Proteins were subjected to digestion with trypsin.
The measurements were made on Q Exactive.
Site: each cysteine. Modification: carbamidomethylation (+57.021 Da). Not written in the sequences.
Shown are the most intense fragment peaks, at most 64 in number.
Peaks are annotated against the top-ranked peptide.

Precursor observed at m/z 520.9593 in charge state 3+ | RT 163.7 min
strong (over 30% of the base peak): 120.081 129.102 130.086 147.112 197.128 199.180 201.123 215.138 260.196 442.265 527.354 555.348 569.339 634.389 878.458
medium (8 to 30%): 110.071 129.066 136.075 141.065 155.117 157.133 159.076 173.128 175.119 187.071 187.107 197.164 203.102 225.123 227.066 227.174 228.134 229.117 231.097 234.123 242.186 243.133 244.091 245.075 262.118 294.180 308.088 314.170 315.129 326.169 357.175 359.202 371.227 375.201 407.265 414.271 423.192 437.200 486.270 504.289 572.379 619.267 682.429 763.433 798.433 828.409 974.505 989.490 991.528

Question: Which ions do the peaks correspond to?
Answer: y1 at 147.112; y2 at 260.196; y3 at 407.265; y5 at 634.389; y6 at 763.433; y7 at 878.458; b2 at 242.186; b3 at 371.227; b4 at 442.265; b5 at 555.348; b7 at 798.433; y1-H2O at 129.102; y1-NH3 at 130.086; y8-NH3 at 989.490; a4 at 414.271; a5 at 527.354; int. IEA at 314.170; int. LQD at 357.175; int. INF at 375.201; immonium F at 120.081

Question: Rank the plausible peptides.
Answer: KIEALQDEINFLK 0.99

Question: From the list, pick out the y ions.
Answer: y1, y2, y3, y5, y6 and y7.

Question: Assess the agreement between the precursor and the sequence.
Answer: The calculated m/z comes out at 520.9592, for an error of +0.1 ppm.

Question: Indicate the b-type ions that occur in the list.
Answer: b2, b3, b4, b5 and b7.